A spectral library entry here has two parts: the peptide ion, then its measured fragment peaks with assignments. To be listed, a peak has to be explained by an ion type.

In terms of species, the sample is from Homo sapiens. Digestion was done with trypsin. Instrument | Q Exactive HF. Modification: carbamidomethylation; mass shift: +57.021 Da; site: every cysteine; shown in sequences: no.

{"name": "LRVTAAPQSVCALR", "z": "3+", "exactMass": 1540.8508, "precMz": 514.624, "masses": [175.119, 465.745, 519.270, 541.346, 584.384, 612.383, 618.339, 705.372, 833.426], "heights": [19, 11, 31, 19, 33, 100, 17, 50, 14], "ion": ["y1", "y8++", "y4", "b5", "a6", "b6", "y5", "y6", "y7"]}
Est. probability: 0.99